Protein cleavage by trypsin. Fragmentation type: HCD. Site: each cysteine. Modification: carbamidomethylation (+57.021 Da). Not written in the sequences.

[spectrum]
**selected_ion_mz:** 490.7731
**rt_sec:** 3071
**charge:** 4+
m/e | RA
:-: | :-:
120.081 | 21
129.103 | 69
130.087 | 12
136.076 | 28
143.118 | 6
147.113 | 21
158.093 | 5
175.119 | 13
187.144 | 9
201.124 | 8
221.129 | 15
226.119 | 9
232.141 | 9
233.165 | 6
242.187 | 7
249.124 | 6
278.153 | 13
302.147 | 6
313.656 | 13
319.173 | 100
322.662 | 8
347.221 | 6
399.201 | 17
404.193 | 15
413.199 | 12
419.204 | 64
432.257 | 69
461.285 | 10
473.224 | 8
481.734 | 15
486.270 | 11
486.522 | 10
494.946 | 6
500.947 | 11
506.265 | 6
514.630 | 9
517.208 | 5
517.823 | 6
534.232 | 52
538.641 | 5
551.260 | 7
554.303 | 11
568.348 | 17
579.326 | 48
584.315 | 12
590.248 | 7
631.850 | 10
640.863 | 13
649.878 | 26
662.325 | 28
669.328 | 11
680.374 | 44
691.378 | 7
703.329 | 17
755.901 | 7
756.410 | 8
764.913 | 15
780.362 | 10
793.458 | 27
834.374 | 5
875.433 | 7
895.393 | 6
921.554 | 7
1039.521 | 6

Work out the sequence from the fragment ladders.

The precursor ion at m/z 490.7731 carries charge 4+, so its neutral mass is 1959.063 Da.

y series (read from the C-terminus; start 19.018, water plus a proton):
y1 175.119: +156.101 = R
y2 232.141: +57.022 = G
y3 319.173: +87.032 = S
y4 432.257: +113.084 = L/I
y5 579.326: +147.069 = F
y6 680.374: +101.048 = T
y7 793.458: +113.084 = L/I
y8 921.554: +128.096 = K
From the last y ion up to MH+: 1038.52 = residues not identified by this step

b series from the N-terminal end, starting value H+ (1.007):
b(n) 419.204: +418.197 = residues not identified by this step
b(n) 534.232: +115.028 = D
b(n) 662.325: +128.093 = K
b(n) 1039.521: +377.196 = residues not identified by this step

Combined: [418.197 Da]DK[377.196 Da]KLTFLSGR. These steps give only the mass of each gap. L is written for L/I.

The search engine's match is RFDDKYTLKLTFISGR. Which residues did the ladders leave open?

Gap 418.197 -> RFD (418.196)
Gap 377.196 -> YTL (377.195)
Its calculated mass is 1959.058 Da, and the precursor gives 1959.063.

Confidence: high
Assigned peaks:
- imm(F), 120.081
- imm(Y), 136.076
- y1-17, 158.093
- y1, 175.119
- int IS, 201.124
- int TF-28, 221.129
- y2, 232.141
- int LK, 242.187
- int TF, 249.124
- y3-17, 302.147
- y3, 319.173
- b5-18^2, 322.662
- b6-18^2, 404.193
- b6^2, 413.199
- b3, 419.204
- y4, 432.257
- y8^2, 461.285
- prec-18^4, 486.270
- prec-18^4 13C, 486.522
- y13^3, 514.630
- b4-17, 517.208
- y9^2, 517.823
- b4, 534.232
- y10^2, 568.348
- y5, 579.326
- b9^2, 584.315
- b10-18^2, 631.850
- y11^2, 649.878
- b5, 662.325
- y6, 680.374
- b11^2, 691.378
- b12-18^2, 755.901
- b12^2, 764.913
- y7, 793.458
- y8, 921.554
- b8, 1039.521